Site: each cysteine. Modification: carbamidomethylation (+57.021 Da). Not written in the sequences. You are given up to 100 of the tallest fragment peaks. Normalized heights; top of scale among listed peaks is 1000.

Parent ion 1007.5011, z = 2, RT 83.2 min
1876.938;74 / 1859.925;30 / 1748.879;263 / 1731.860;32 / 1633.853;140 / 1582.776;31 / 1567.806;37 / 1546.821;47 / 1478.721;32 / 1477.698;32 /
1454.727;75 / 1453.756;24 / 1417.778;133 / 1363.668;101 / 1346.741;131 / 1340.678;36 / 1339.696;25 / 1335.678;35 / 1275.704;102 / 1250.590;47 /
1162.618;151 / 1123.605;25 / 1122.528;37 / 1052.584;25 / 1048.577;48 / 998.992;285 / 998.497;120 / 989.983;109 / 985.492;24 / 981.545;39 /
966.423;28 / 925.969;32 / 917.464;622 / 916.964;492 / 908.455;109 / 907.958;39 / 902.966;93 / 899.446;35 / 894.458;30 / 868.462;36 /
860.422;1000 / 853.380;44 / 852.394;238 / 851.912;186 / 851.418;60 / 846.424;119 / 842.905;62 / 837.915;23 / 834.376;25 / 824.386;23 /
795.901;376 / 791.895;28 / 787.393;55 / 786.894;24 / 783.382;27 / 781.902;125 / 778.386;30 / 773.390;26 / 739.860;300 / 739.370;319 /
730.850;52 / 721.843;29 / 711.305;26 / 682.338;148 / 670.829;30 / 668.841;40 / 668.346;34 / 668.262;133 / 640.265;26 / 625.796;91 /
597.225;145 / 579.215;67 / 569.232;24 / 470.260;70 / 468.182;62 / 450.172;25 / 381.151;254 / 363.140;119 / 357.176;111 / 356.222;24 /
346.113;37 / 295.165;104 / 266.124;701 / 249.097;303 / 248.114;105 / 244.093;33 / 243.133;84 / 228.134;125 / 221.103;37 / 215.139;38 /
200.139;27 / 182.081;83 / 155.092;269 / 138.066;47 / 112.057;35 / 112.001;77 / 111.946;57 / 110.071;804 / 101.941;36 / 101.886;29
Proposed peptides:
1. HQDSEAAINRQINLELY (0.99)
Mods: none | Calculated mass: 2012.9916 Da | Precursor mass error: -1.9 ppm | Bond coverage: 16 of 16 | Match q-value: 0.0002 | Residues whose order the peaks leave open: none
Peak annotations: 110.071 [H immonium] | 182.081 [y1] | 200.139 [internal IN-CO] | 215.139 [internal LE-CO] | 228.134 [internal IN] | 243.133 [internal LE] | 244.093 [internal QD] | 248.114 [b2-H2O] | 249.097 [b2-NH3] | 266.124 [b2] | 295.165 [y2] | 357.176 [internal NLE] | 363.140 [b3-H2O] | 381.151 [b3] | 450.172 [b4-H2O] | 468.182 [b4] | 470.260 [internal INLE] | 569.232 [a5] | 579.215 [b5-H2O] | 597.225 [b5] | 625.796 [b11(2+)] | 640.265 [a6] | 668.262 [b6] | 682.338 [b12(2+)] | 730.850 [b13-NH3(2+)] | 786.894 [b14-H2O(2+)] | 787.393 [b14-NH3(2+)] | 795.901 [b14(2+)] | 834.376 [b8-H2O] | 851.418 [b15-H2O(2+)] | 851.912 [b15-NH3(2+)] | 860.422 [b15(2+)] | 907.958 [b16-H2O(2+)] | 908.455 [b16-NH3(2+)] | 916.964 [b16(2+)] | 917.464 [b16(2+) iso1] | 966.423 [b9] | 998.497 [precursor-H2O(2+)] | 998.992 [precursor-NH3(2+)] | 1048.577 [y8] | 1122.528 [b10] | 1162.618 [y9] | 1250.590 [b11] | 1275.704 [y10] | 1335.678 [a12] | 1346.741 [y11] | 1363.668 [b12] | 1417.778 [y12] | 1477.698 [b13] | 1546.821 [y13] | 1633.853 [y14] | 1731.860 [y15-NH3] | 1748.879 [y15] | 1859.925 [y16-NH3] | 1876.938 [y16]

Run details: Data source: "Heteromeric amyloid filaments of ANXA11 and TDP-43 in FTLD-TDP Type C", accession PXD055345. Organism: Homo sapiens. Experimental condition: material: prefrontal cortex, sarkosyl-insoluble filament extract; clinical group: FTLD-TDP type C; extract: sarkosyl-insoluble, chymotrypsin digest; fraction: 4. The enzyme used for digestion was chymotrypsin. MS/MS on Q Exactive Plus, fragmentation by HCD.